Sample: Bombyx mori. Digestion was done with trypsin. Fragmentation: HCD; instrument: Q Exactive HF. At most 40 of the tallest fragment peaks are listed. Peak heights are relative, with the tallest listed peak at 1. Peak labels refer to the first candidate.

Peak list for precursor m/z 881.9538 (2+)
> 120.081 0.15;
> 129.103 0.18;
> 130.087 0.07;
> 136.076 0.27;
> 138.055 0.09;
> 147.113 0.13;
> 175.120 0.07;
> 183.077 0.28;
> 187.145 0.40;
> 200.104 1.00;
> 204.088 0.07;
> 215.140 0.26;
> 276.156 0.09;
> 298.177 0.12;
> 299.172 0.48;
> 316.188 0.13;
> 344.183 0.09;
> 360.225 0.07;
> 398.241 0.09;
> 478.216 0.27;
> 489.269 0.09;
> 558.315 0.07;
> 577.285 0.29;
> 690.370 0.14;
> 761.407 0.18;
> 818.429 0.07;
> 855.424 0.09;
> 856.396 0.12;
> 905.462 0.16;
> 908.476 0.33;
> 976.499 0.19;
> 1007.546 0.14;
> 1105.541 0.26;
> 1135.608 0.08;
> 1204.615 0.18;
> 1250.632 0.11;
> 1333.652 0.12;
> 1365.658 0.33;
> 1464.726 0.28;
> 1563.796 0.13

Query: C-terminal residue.
Lysine, symbol K.

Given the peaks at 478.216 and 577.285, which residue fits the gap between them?
The separation is 99.069, consistent with valine (V) at residue mass 99.068.

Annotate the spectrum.
147.113 y1 | 276.156 y2 | 478.216 y4 | 577.285 y5 | 690.370 y6 | 761.407 y7 | 908.476 y8 | 1007.546 y9 | 1135.608 y10 | 1250.632 y11 | 1365.658 y12 | 1464.726 y13 | 1563.796 y14 | 200.104 b2 | 299.172 b3 | 398.241 b4 | 855.424 b8 | 129.103 y1-H2O | 130.087 y1-NH3 | 183.077 b2-NH3 | 120.081 immonium F

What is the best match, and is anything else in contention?
AQVVDDQVFAIVSDEK, probability 99%

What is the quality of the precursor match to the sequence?
The computed m/z is 881.9465; the error is therefore +8.3 ppm.

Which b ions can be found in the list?
b2, b3, b4 and b8.

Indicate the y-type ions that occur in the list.
y1, y2, y4, y5, y6, y7, y8, y9, y10, y11, y12, y13 and y14.

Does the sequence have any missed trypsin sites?
Count: 0.